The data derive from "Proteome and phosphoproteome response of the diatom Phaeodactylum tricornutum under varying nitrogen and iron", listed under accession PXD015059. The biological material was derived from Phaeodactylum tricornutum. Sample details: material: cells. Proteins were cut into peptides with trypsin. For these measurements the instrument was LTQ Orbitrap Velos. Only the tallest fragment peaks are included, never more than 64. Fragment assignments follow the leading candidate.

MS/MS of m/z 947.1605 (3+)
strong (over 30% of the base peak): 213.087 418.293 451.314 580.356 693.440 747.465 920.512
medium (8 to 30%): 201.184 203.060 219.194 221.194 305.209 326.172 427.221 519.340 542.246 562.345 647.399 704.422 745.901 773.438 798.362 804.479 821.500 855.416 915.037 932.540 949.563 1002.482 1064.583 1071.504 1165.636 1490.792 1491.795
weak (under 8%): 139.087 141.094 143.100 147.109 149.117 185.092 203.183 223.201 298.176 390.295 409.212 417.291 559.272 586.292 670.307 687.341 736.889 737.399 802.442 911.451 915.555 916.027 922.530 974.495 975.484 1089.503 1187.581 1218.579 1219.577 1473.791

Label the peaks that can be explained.
y1 (451.314), y2 (580.356), y3 (693.440), y4 (821.500), y5 (949.563), y6 (1064.583), y7 (1165.636), y10 (1490.792), y10++ (745.901), y11++ (802.442), b1 (418.293), b2 (519.340), b3 (647.399), b4 (704.422), b5 (855.416), b6 (1002.482), b7 (1089.503), y2-H2O (562.345), y4-NH3 (804.479), y5-NH3 (932.540), y10-H2O++ (736.889), b7-H2O (1071.504), b8-H2O (1218.579), a1 (390.295), internal PD-CO (185.092), internal PD (213.087), internal LPD (326.172), internal PDLTD (542.246), cleaved tag (305.209), b8-H2O M+1 (1219.577), y10 M+1 (1491.795)

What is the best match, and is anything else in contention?
(+304.21)-LTQGC(+47.98)FSFLPDLTDQQIEK(+304.21) 0.90

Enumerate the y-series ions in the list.
y1, y2, y3, y4, y5, y6, y7, y10 and y11.

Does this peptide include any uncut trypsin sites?
Missed cleavages: none.

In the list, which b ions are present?
b1, b2, b3, b4, b5, b6 and b7.

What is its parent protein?
Multifunctional fusion protein (rbcS, Q9TK51), residues 3 to 21.